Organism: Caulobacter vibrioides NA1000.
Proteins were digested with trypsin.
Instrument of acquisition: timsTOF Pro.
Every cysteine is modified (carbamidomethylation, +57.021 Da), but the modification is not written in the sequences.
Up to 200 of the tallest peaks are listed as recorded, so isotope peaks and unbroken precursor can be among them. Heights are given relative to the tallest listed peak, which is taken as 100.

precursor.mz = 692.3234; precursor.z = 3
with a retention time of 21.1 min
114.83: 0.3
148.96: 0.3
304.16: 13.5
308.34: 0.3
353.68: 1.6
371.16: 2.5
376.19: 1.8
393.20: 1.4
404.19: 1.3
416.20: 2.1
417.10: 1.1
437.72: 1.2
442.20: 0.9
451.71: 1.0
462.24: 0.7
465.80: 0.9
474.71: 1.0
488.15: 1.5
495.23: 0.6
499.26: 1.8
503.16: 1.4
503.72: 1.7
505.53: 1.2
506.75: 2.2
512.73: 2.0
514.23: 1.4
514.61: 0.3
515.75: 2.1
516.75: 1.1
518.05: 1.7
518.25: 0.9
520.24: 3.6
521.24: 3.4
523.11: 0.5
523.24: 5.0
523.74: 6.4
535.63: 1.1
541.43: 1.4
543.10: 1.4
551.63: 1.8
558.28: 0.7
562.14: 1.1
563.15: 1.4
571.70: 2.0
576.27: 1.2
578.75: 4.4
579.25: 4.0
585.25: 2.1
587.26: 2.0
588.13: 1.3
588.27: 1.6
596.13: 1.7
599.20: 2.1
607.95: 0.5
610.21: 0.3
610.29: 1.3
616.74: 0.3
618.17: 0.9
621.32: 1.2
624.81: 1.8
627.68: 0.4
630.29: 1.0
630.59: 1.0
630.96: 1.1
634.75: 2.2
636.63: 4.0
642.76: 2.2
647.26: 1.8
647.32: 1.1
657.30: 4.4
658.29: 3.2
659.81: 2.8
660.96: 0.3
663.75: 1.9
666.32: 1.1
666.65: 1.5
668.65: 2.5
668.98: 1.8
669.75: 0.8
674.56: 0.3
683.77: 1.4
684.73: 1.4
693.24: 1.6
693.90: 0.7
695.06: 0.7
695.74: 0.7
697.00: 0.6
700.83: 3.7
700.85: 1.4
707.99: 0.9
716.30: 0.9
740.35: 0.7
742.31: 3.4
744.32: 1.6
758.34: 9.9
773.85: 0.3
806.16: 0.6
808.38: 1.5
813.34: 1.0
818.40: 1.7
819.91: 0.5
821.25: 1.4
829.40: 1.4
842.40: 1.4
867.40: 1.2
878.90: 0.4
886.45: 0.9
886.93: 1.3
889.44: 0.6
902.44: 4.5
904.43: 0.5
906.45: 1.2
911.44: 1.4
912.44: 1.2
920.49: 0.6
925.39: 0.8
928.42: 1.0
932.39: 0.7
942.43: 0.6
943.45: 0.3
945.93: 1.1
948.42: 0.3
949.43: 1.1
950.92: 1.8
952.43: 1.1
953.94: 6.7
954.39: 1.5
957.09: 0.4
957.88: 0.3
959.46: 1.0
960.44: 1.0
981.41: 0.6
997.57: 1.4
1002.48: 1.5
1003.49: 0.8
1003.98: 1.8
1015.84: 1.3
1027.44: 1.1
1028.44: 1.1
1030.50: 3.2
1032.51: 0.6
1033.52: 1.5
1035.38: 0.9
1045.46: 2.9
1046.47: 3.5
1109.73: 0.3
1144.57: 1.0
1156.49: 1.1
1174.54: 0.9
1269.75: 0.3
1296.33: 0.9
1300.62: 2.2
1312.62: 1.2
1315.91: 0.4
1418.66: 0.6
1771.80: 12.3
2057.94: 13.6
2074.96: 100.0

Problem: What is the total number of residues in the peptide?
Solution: Its length is 18 residues.

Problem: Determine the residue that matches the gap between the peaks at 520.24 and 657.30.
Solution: Difference 137.06, in line with histidine (H) (residue mass 137.06).

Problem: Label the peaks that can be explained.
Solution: 304.16 y2; 371.16 y6-17^2+; 416.20 b8^2+; 451.71 b9^2+; 474.71 y7^2+; 506.75 b10-18^2+; 514.23 y8-18^2+; 515.75 b10^2+; 520.24 y4; 523.24 y8^2+; 523.74 y8^2+ M+1; 578.75 y9-17^2+; 587.26 y9^2+; 657.30 y5; 666.32 b7-18; 700.83 b13-18^2+; 740.35 y6-18; 742.31 PW[Trp->Kynurenin]THTD internal; 744.32 y12-18^2+; 758.34 y6; 808.38 y13-18^2+; 902.44 b9; 948.42 y7; 950.92 b17^2+; 953.94 y16^2+; 1002.48 y17^2+; 1030.50 b10; 1045.46 y8; 1046.47 y8 M+1; 1156.49 y9-17; 1300.62 b12-17; 1418.66 b13; 1771.80 b16; 2074.96 p

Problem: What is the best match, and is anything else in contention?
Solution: APSADKNFAQPW[Trp->Kynurenin]THTDER, fairly high

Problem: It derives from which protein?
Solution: TonB-dependent receptor (CCNA_03023, A0A0H3CAJ6), residues 277 to 294.

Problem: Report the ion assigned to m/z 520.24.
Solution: At m/z 520.24: y4, corresponding to the last 4 residues (TDER), charge 1+.

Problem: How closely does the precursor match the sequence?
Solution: The error is -1.0 ppm, given a calculated m/z of 692.3241.